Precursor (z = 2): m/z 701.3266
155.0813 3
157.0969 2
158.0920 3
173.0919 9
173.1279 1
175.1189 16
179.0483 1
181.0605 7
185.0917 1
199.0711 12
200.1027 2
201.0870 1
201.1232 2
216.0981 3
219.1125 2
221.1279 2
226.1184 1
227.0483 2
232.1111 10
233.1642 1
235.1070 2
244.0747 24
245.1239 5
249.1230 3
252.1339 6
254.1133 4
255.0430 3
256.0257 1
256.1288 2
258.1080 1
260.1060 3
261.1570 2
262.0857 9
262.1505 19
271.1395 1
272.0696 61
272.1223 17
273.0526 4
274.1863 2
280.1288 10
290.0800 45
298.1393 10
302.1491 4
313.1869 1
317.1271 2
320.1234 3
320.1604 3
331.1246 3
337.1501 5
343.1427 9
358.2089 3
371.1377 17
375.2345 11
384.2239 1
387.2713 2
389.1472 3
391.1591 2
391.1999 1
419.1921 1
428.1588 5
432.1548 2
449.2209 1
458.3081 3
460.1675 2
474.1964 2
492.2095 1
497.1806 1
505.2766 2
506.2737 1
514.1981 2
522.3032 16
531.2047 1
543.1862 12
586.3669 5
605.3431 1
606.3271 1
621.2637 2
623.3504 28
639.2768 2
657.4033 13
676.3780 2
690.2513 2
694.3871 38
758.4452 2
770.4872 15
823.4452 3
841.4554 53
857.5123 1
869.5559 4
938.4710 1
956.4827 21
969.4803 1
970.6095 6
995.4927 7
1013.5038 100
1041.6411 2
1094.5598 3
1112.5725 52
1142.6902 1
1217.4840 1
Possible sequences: {"EC[+57.0215]VGDFATFISR": "firm"}
PTMs: carbamidomethylation on C2
Elemental formula: C61H92N16O20S
Monoisotopic mass: 1400.6395 Da
Mass error: -0.6 ppm
Intensity explained: 76%
Cleavages seen: 10 of 11
Taxon: Ruegeria pomeroyi
Order taken from the database: E1-C2
Explained peaks:
  155.0813 internal-AT-H2O
  157.0969 internal-VG
  158.0920 y1-NH3
  173.0919 internal-AT
  173.1279 internal-IS-CO
  175.1189 y1
  201.1232 internal-IS
  219.1125 internal-FA
  221.1279 internal-TF-CO
  232.1111 internal-C[+57.0215]V-CO
  233.1642 internal-FI-CO
  245.1239 y2-NH3
  249.1230 internal-TF
  260.1060 internal-C[+57.0215]V
  261.1570 internal-FI
  262.0857 a2
  262.1505 y2
  272.0696 b2-H2O
  272.1223 internal-VGD
  290.0800 b2
  302.1491 internal-FAT-H2O
  317.1271 internal-C[+57.0215]VG
  320.1234 internal-GDF
  320.1604 internal-FAT
  358.2089 y3-NH3
  371.1377 b3-H2O
  375.2345 y3
  389.1472 b3
  391.1591 internal-GDFA
  419.1921 internal-VGDF
  428.1588 b4-H2O
  432.1548 internal-C[+57.0215]VGD
  505.2766 y4-NH3
  522.3032 y4
  543.1862 b5-H2O
  605.3431 y5-H2O
  606.3271 y5-NH3
  623.3504 y5
  676.3780 y6-H2O
  690.2513 b6-H2O
  694.3871 y6
  823.4452 y7-H2O
  841.4554 y7
  938.4710 y8-H2O
  956.4827 y8
  995.4927 y9-H2O
  1013.5038 y9
  1094.5598 y10-H2O
  1112.5725 y10
Probable second peptide in the scan: TNDEAGDGTTTATVLAQAIVR [z=3] - b2 216.0981, y2 274.1863, b3 331.1246, y3 387.2713, y4 458.3081, b4 460.1675, b5 531.2047, y5 586.3669, y6 657.4033, y7 770.4872, y8 869.5559, y9 970.6095, y10 1041.6411, y11 1142.6902

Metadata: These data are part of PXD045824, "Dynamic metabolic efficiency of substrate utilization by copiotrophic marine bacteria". Organisms in this study: Alteromonas macleodii and Ruegeria pomeroyi DSS-3. Sample details: strain: DSS-3; material: cells; medium: glucose + acetate. Digest: trypsin. Spectra from Orbitrap Fusion.